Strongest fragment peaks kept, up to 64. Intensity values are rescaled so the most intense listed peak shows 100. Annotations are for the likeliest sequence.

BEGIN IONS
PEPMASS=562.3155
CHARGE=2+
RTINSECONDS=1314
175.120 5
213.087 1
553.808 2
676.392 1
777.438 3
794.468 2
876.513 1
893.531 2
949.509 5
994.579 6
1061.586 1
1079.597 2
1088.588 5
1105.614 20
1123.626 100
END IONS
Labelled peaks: 1123.626 = prec, 994.579 = y8, 175.120 = y1, 949.509 = b8, 777.438 = y6-NH3, 794.468 = y6, 893.531 = y7, 213.087 = b2-H2O, 876.513 = y7-NH3, 676.392 = y5-NH3
Proposed peptide: ETVTSFRKR
Confidence: secure
PTMs: none; Monoisotopic mass: 1122.6146 Da; Precursor error: +1.7 ppm; Bonds covered: 4 of 8; Neutral mass: 1122.616 Da; Residues the ladder does not order: T4-K8

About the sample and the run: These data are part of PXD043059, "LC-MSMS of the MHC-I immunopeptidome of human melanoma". The sample derives from Homo sapiens. Sample conditions: extract: MHC class I immunoprecipitated peptides. The peptides went into the measurement without being digested by a protease. Spectrometer: orbitrap.